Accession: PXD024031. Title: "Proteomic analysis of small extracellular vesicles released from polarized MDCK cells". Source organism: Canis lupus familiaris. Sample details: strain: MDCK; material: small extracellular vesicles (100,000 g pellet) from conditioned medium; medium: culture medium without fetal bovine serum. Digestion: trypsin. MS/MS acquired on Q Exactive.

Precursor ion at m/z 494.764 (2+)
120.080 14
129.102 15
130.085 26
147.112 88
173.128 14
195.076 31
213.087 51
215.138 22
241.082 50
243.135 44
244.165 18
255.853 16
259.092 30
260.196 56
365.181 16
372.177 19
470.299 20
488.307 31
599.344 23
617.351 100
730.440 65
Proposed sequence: EELEEVIK
Reliability: very likely, 95%
Could also be: none found
Mods: none; Formula: C43H73N9O17; Measured neutral mass: 987.513 Da; Order not fixed by the main ion series: E5-V6
Fragment assignments:
m/z 129.102: y1-H2O
m/z 130.085: y1-NH3
m/z 147.112: y1
m/z 215.138: int. EL-CO
m/z 241.082: b2-H2O
m/z 243.135: int. EL
m/z 259.092: b2
m/z 260.196: y2
m/z 372.177: b3
m/z 470.299: y4-H2O
m/z 488.307: y4
m/z 599.344: y5-H2O
m/z 617.351: y5
m/z 730.440: y6